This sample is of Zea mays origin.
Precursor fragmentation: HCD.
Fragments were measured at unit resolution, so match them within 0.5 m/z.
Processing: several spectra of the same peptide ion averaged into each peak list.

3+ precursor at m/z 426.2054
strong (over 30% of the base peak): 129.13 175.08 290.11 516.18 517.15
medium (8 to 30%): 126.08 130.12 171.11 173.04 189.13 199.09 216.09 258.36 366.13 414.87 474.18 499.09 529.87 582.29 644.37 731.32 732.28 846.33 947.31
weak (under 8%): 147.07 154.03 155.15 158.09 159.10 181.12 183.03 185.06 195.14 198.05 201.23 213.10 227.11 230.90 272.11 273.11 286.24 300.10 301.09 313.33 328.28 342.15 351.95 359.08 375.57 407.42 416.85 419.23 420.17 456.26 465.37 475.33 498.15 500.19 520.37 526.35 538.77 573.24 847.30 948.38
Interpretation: LSETDSKPEDR, high
Mods: none; Molecular formula: C51H85N15O23; Monoisotopic mass: 1275.5943 Da; Residues the ladder does not order: none
Fragment assignments:
- y4, 516.18
- y1, 175.08
- y2, 290.11
- y4 isotope, 517.15
- y6, 731.32
- y8, 947.31
- a2, 173.04
- y8^2, 474.18
- y10^2, 582.29
- y7, 846.33
- y5, 644.37
- y6^2, 366.13
- y6 isotope, 732.28
- y7-H2O^2, 414.87
- y9-H2O^2, 529.87
- y4-NH3, 499.09
- y1-NH3, 158.09
- y7 isotope, 847.30
- y2-NH3, 273.11
- y8 isotope, 948.38
- y4-H2O, 498.15
- b2-H2O, 183.03
- y3, 419.23
- y2-H2O, 272.11
- y9^2, 538.77